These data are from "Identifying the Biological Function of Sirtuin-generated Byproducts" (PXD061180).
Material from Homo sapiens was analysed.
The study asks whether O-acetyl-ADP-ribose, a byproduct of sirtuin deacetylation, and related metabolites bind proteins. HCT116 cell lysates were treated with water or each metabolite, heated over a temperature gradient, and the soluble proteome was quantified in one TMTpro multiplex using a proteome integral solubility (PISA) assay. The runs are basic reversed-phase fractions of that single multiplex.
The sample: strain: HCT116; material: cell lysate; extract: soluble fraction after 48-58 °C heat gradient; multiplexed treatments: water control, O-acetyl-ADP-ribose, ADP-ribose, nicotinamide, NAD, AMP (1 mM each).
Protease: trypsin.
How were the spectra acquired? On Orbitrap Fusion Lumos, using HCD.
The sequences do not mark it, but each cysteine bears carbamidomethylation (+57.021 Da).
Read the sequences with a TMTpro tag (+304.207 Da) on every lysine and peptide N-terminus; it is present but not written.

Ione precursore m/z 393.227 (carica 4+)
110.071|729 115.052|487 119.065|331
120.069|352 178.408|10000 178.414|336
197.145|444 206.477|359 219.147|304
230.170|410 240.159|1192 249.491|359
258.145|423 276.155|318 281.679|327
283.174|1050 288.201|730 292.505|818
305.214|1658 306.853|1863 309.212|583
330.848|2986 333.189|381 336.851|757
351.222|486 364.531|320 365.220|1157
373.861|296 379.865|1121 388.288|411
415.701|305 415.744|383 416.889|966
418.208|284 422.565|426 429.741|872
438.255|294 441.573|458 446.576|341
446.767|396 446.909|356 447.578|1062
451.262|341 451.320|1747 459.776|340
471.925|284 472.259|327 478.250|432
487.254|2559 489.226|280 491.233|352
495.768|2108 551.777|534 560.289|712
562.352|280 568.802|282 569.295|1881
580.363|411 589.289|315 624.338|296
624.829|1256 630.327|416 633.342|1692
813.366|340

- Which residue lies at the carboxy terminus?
  K (lysine).

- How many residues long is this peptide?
  7 residues.

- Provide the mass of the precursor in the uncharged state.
  1568.879 Da [(m/z − 1.00728) × 4].

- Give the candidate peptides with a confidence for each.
  RREEDEK - 0.90

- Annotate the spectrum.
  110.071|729[unknown] 115.052|487[unknown] 119.065|331[unknown]
120.069|352[unknown] 178.408|10000[unknown] 178.414|336[unknown]
197.145|444[unknown] 206.477|359[b2+++] 219.147|304[unknown]
230.170|410[unknown] 240.159|1192[unknown] 249.491|359[b3+++]
258.145|423[unknown] 276.155|318[unknown] 281.679|327[y2-H2O++]
283.174|1050[unknown] 288.201|730[unknown] 292.505|818[b4+++]
305.214|1658[intact tag] 306.853|1863[unknown] 309.212|583[b2++]
330.848|2986[b5+++] 333.189|381[unknown] 336.851|757[unknown]
351.222|486[unknown] 364.531|320[unknown] 365.220|1157[b3-NH3++]
373.861|296[b6+++] 379.865|1121[unknown] 388.288|411[unknown]
415.701|305[unknown] 415.744|383[unknown] 416.889|966[unknown]
418.208|284[unknown] 422.565|426[unknown] 429.741|872[b4-NH3++]
438.255|294[b4++] 441.573|458[unknown] 446.576|341[unknown]
446.767|396[unknown] 446.909|356[unknown] 447.578|1062[unknown]
451.262|341[unknown] 451.320|1747[y1] 459.776|340[unknown]
471.925|284[unknown] 472.259|327[unknown] 478.250|432[unknown]
487.254|2559[b5-NH3++] 489.226|280[unknown] 491.233|352[unknown]
495.768|2108[b5++] 551.777|534[b6-NH3++] 560.289|712[b6++]
562.352|280[y2-H2O] 568.802|282[unknown] 569.295|1881[unknown]
580.363|411[y2] 589.289|315[unknown] 624.338|296[unknown]
624.829|1256[unknown] 630.327|416[unknown] 633.342|1692[unknown]
813.366|340[unknown]

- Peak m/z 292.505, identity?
  Identity of m/z 292.505: b4+++ - the first 4 residues (RREE), charge 3+.

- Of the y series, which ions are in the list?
  y1 and y2.

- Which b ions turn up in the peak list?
  b2, b3, b4, b5 and b6.

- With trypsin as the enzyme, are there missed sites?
  The enzyme failed to cut after R1 and R2, giving a count of 2.